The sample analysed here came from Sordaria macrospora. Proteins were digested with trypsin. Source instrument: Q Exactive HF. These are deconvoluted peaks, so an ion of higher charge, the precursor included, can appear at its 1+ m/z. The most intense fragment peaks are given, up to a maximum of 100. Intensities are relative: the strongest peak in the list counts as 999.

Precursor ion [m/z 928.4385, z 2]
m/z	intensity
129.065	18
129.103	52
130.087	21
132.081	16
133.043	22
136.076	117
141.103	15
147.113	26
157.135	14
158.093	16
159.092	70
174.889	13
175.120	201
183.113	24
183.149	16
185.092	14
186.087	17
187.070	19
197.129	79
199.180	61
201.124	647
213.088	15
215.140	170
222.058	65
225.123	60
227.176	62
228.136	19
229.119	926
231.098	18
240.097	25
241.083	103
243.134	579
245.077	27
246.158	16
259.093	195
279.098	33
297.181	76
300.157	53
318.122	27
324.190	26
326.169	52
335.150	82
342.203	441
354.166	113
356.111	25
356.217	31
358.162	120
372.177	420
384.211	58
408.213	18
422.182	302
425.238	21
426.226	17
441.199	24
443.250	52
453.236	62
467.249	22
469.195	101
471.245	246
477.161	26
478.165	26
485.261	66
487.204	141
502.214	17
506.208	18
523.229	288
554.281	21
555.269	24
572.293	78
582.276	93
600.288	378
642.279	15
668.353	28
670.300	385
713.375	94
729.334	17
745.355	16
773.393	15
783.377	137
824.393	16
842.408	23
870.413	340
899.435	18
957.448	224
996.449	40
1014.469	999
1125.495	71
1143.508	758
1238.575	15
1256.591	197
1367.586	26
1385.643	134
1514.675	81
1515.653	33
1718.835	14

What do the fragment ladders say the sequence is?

Neutral mass 1854.862 Da (precursor m/z 928.4385, 2+).

y series (read from the C-terminus; start 19.018, water plus a proton):
y1 175.120: +156.102 = R
y2 335.150: +160.030 = C(+57.02)
y3 422.182: +87.032 = S
y4 523.229: +101.047 = T
y5 670.300: +147.071 = F
y6 783.377: +113.077 = L/I
y7 870.413: +87.036 = S
y8 957.448: +87.035 = S
y9 1014.469: +57.021 = G
y10 1143.508: +129.039 = E
y11 1256.591: +113.083 = L/I
y12 1385.643: +129.052 = E
y13 1514.675: +129.032 = E
From the last y ion to the whole peptide (MH+): 341.19 = a gap (residues unknown)

Beginning at a proton (1.007), read the b ions from the N-terminus:
b2 229.119: +228.112 = a gap that could be D + L/I, or E + V, or M + P
b3 342.203: +113.084 = L/I
b4 471.245: +129.042 = E
b5 600.288: +129.043 = E
b6 713.375: +113.087 = L/I
b7 842.408: +129.033 = E
b8 899.435: +57.027 = G

Partial sequence: {228.112}LEELEGSSLFTSC(cam)R. I and L are not distinguished.

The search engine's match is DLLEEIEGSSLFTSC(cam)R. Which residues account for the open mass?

Gap 228.112 -> DL (228.111)
Calculated mass 1854.867 Da; observed 1854.862 Da.

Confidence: 99%
Annotation: 133.04 is immonium C(cam), 158.09 is y1-NH3, 175.12 is y1, 187.07 is int. EG, 199.18 is int. LL-CO, 201.12 is a2, 215.14 is int. LE-CO, 225.12 is int. LE-H2O, 227.18 is int. LL, 229.12 is b2, 231.10 is int. EE-CO, 241.08 is int. EE-H2O, 243.13 is int. LE, 259.09 is int. EE, 300.16 is int. IEG, 318.12 is y2-NH3, 324.19 is b3-H2O, 335.15 is y2, 342.20 is b3, 354.17 is int. LEE-H2O, 356.22 is int. LLE, 372.18 is int. LEE, 422.18 is y3, 443.25 is a4, 453.24 is b4-H2O, 471.25 is b4, 485.26 is int. LLEE, 506.21 is y4-NH3, 523.23 is y4, 572.29 is a5, 582.28 is b5-H2O, 600.29 is b5, 670.30 is y5, 713.38 is b6, 783.38 is y6, 842.41 is b7, 870.41 is y7, 899.44 is b8, 957.45 is y8, 996.45 is y9-H2O, 1014.47 is y9, 1125.50 is y10-H2O, 1143.51 is y10, 1238.58 is y11-H2O, 1256.59 is y11, 1385.64 is y12, 1514.68 is y13